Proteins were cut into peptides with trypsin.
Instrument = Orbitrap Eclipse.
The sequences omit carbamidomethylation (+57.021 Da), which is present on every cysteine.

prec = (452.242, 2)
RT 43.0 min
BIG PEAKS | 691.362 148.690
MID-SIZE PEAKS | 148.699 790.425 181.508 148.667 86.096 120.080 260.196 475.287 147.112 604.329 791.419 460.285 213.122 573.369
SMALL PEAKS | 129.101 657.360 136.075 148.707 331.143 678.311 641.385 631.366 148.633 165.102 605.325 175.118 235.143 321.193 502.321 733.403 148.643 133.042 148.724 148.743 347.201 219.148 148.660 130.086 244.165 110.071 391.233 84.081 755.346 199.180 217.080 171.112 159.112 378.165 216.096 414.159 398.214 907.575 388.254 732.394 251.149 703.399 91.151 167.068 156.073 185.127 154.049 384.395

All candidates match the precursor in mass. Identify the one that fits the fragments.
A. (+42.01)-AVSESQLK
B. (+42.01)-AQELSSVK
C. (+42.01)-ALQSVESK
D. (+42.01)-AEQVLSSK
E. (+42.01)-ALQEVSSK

Option A.

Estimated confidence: 0.99
Interpreted peaks: 84.081 immonium K-NH3, 86.096 immonium L/I, 129.101 y(1)-H2O, 130.086 y(1)-NH3, 147.112 y(1), 185.127 a(2), 213.122 b(2), 260.196 y(2), 388.254 y(3), 475.287 y(4), 604.329 y(5), 691.362 y(6), 790.425 y(7)
Further peaks fit a co-eluting peptide: IGCIITAR (2+), giving 171.112 b(2), 175.118 y(1), 331.143 b(3), 347.201 y(3), 460.285 y(4), 573.369 y(5), 733.403 y(6)